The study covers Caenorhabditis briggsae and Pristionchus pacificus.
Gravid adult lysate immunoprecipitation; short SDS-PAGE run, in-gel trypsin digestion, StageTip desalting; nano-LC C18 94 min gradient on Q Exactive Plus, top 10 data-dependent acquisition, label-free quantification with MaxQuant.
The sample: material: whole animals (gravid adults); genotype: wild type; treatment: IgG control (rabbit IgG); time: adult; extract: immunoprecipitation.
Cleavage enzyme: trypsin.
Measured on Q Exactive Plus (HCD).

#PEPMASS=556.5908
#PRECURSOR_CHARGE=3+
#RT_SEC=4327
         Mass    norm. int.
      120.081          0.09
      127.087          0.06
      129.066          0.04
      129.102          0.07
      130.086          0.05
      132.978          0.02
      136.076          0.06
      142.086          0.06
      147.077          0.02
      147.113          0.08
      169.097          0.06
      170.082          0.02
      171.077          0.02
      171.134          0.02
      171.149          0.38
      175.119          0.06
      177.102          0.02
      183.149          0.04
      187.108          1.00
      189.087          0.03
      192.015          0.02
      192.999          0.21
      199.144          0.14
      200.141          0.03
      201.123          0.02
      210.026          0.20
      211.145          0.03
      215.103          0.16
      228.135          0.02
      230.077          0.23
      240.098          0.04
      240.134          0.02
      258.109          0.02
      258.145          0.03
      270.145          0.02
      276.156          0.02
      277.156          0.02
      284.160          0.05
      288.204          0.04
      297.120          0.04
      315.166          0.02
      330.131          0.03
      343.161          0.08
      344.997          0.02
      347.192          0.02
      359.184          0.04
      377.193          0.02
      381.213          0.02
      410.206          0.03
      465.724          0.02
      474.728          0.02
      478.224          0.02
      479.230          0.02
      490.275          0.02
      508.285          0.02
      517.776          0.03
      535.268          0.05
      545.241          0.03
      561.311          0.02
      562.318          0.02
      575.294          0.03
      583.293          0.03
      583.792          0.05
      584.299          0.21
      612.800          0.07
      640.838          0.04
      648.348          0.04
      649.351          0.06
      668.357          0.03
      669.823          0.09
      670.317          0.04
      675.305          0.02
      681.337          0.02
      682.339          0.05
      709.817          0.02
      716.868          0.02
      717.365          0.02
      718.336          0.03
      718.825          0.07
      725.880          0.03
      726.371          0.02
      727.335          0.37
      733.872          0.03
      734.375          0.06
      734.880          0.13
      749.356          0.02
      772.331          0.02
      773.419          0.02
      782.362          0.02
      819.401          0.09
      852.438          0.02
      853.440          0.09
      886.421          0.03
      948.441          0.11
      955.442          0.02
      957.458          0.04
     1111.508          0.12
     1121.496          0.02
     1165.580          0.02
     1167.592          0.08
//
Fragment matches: 187.11 [a(2)], 727.34 [y(12)++], 230.08 [int DN], 215.10 [b(2)], 1111.51 [y(9)], 948.44 [y(8)], 120.08 [imm(F)], 819.40 [y(7)], 669.82 [y(11)++], 343.16 [int DNI], 147.11 [y(1)], 129.10 [y(1)-H2O], 612.80 [y(10)++], 718.83 [y(12)-NH3++], 136.08 [imm(Y)], 535.27 [y(5)], 682.34 [y(6)], 130.09 [y(1)-NH3], 258.15 [y(2)-H2O], 718.34 [y(12)-H2O++], 410.21 [y(7)++], 189.09 [int ST], 200.14 [int NI-CO], 330.13 [b(3)], 277.16 [int IY], 276.16 [y(2)], 474.73 [y(8)++], 228.14 [int NI], 171.08 [int ST-H2O], 465.72 [y(8)-H2O++], 347.19 [y(3)]
Proposed sequence: DVDNIYEHFSTAEK (very strong)
Modifications: none
Chemical formula: C73H106N18O27
Monoisotopic mass: 1666.7475 Da
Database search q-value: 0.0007
From protein: Nol-5 (WBGene00111398, A0A2A6C4Z1)
Location: 966-979
Protein's organism: Pristionchus pacificus